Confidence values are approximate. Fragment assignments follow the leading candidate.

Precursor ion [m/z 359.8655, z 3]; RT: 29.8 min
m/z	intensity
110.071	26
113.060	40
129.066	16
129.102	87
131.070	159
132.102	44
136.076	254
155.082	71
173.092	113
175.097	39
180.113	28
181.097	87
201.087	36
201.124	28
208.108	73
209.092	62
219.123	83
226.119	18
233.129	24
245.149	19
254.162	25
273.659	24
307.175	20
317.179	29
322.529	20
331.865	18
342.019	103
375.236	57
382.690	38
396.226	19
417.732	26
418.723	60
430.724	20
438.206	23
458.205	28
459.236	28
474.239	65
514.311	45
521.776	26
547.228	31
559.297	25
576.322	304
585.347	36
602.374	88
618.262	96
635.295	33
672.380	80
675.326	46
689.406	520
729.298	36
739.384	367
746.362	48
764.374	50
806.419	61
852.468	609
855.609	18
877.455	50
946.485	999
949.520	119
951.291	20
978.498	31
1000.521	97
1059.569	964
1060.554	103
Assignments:
m/z 132.102: y1
m/z 375.236: y3
m/z 602.374: y5
m/z 689.406: y6
m/z 852.468: y7
m/z 949.520: y8
m/z 317.179: y8+++
m/z 226.119: b2
m/z 946.485: b8
m/z 514.311: y4-NH3
m/z 585.347: y5-NH3
m/z 672.380: y6-NH3
m/z 417.732: y7-H2O++
m/z 208.108: b2-H2O
m/z 209.092: b2-NH3
m/z 458.205: b4-H2O
m/z 136.076: imm Y
ID: QPYSARSRL - 99%
Elemental formula: C46H76N16O14
Monoisotopic mass: 1076.5727 Da
Intensity explained: 45%
Bonds covered: 6 of 8
Measured neutral mass: 1076.575 Da

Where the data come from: The sample under study is from Homo sapiens. Recorded for this sample: material: primary tumor tissue (colon); clinical group: colorectal adenocarcinoma; extract: HLA class I peptides (W6/32 immunoprecipitation). Take into account that no protease digestion was applied to these peptides. The spectra were recorded on Orbitrap Ascend.